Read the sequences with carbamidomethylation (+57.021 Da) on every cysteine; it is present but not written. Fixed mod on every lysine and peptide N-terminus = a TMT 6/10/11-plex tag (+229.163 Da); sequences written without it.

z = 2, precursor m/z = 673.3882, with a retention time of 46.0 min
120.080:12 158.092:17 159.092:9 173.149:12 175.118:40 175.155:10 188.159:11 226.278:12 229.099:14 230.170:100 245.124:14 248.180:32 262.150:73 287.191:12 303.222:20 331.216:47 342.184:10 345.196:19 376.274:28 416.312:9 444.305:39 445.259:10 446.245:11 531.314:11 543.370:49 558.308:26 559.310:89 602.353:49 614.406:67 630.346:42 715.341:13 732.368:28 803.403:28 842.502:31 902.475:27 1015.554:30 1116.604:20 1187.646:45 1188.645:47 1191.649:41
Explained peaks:
175.118: y1 +R
262.150: y2 +S
732.368: y6
803.403: y7 +A
902.475: y8 +V
1015.554: y9 +I
331.216: b1 +T
444.305: b2 +I
543.370: b3 +V
614.406: b4 +A
842.502: b6 +PM
158.092: y1-NH3
245.124: y2-NH3
715.341: y6-NH3
303.222: a1
229.099: int. PM
342.184: int. PML
230.170: intact tag
Candidate: TIVAPMLESR
Confidence: 99%
Chemical formula: C56[13C]4H105N14[15N]O17S | Calculated mass: 1344.7638 Da | Error: -1.5 ppm | Intensity explained: 54% | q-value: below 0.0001 | Protein's organism: Homo sapiens | Measured neutral mass: 1344.762 Da

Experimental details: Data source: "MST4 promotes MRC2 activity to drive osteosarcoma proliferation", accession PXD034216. Species of origin: Homo sapiens. The proteins had been digested by trypsin. Precursors were fragmented using HCD; instrument: Orbitrap Fusion.